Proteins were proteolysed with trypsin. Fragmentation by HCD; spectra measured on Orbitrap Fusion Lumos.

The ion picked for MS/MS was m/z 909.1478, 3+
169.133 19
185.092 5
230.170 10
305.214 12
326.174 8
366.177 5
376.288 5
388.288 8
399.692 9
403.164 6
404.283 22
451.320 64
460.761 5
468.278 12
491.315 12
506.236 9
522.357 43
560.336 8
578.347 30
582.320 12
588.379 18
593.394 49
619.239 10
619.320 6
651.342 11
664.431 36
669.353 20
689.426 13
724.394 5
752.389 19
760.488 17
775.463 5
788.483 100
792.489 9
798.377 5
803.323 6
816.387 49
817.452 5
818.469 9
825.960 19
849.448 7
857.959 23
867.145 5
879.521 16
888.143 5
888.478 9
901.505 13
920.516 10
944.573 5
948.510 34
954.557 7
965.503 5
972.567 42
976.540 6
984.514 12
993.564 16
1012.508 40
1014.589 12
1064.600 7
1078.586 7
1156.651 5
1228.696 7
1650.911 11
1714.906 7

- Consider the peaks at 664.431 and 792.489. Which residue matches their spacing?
  Difference 128.058, in line with glutamine (Q) (residue mass 128.059).

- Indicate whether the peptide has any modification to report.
  Yes, this peptide has a TMTpro tag on the N-terminus, oxidation on M11 and a TMTpro tag on K22.

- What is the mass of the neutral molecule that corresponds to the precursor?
  Neutral mass = 3 × (m/z − 1.00728) = 2724.422 Da.

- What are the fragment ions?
  451.320 y1, 522.357 y2, 593.394 y3, 664.431 y4, 792.489 y5, 879.521 y6, 993.564 y7, 1064.600 y8, 404.283 b1, 491.315 b2, 578.347 b3, 788.483 b5, 972.567 b7, 1156.651 b9, 775.463 y5-NH3, 976.540 y7-NH3, 560.336 b3-H2O, 954.557 b7-H2O, 376.288 a1, 760.488 a5, 944.573 a7, 185.092 internal SP, 403.164 internal PSAM[+15.9949], 619.239 internal PSAM[+15.9949]TD, 305.214 cleaved tag

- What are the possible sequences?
  [+304.2071]-VSSPLPSPSAM[+15.9949]TDAANSQAAAK[+304.2071] (prob. 99%)